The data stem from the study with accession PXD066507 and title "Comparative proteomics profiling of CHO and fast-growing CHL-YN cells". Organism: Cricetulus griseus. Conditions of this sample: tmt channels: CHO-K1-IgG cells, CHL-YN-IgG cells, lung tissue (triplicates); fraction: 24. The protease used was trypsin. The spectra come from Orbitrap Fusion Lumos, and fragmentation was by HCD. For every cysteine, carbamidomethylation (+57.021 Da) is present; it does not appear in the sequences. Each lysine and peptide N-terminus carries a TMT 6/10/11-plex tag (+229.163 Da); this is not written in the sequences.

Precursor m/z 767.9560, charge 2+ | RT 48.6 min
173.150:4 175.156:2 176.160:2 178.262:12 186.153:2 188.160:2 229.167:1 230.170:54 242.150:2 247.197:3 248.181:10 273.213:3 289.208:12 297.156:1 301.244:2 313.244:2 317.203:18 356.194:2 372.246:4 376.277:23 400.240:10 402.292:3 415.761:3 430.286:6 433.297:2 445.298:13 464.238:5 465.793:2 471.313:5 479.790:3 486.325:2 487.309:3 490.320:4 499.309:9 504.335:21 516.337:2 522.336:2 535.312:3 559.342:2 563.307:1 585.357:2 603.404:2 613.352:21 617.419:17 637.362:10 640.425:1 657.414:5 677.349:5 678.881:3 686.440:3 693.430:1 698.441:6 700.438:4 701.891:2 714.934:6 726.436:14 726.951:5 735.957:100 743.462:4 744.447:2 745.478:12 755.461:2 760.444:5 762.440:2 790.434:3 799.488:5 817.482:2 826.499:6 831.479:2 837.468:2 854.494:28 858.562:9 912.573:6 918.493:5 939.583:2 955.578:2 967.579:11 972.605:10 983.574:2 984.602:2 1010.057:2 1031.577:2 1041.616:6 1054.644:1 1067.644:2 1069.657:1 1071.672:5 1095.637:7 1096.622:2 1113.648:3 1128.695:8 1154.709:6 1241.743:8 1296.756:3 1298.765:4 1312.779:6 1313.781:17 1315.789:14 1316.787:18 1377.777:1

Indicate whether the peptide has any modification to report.
Yes. Modification(s): oxidation on M2.

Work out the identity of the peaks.
y1+ +K	376.277
y2+ +Q	504.335
y3+ +I	617.419
y4+ +Q	745.478
y5+ +L	858.562
y6+ +N	972.605
y7+ +V	1071.672
b1+ +S	317.203
b2+ +M[+15.9949]	464.238
b3+ +V	563.307
b4+ +N	677.349
b5+ +L	790.434
b6+ +Q	918.493
b7+ +I	1031.577
y2-H2O+	486.325
y2-NH3+	487.309
y6-NH3+	955.578
y7-NH3+	1054.644
y8-CH4SO+	1154.709
b2-CH4SO+	400.240
b3-CH4SO+	499.309
b4-CH4SO+	613.352
b5-CH4SO+	726.436
b6-CH4SO+	854.494
b7-CH4SO+	967.579
b8-CH4SO+	1095.637
a1+	289.208
a3+	535.312
a5+	762.440
parent-CH4SO++	735.957
internal NLQ	356.194
cleaved tag	230.170

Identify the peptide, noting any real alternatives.
SM[+15.9949]VNLQIQK, probability 99%

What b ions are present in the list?
b1, b2, b3, b4, b5, b6 and b7.

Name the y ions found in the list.
y1, y2, y3, y4, y5, y6 and y7.

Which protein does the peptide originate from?
CDGSH iron-sulfur domain-containing protein 2 (I79_005223, G3H4L8), residues 36 to 44; it is shared, with other genes numbering 2.